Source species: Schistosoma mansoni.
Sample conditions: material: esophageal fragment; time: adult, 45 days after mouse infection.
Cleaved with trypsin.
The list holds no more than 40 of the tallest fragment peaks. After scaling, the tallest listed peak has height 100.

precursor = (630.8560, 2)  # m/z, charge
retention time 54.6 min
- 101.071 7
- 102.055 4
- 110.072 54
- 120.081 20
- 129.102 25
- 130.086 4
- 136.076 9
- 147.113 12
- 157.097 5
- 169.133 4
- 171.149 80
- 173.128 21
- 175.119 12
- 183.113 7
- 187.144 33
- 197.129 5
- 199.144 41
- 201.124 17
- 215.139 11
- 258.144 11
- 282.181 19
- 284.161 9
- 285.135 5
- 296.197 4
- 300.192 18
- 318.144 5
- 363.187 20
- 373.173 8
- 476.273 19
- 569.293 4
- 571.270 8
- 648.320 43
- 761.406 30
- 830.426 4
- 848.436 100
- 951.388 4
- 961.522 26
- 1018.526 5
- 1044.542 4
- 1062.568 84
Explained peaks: {"imm(E)": 102.055, "y1-H2O": 129.102, "y1-NH3": 130.086, "y1": 147.113, "a2": 171.149, "internal-VT-CO": 173.128, "internal-VT-H2O": 183.113, "internal-TL-CO": 187.144, "internal-TL-H2O": 197.129, "b2": 199.144, "internal-VT": 201.124, "internal-TL": 215.139, "y2-H2O": 258.144, "b3-H2O": 282.181, "b3": 300.192, "y3": 363.187, "internal-SLGD": 373.173, "y4": 476.273, "y6": 648.320, "y7": 761.406, "y8-H2O": 830.426, "y8": 848.436, "y9": 961.522, "y10": 1062.568}
Top candidate: VVTLSLGDLSEK (99%)
PTMs: none | Mass error: +0.1 ppm | Bonds covered: 8 of 11 | Protein: Small ribosomal subunit protein eS1 (G4M051) | Organism: Schistosoma mansoni | Observed mass: 1259.697 Da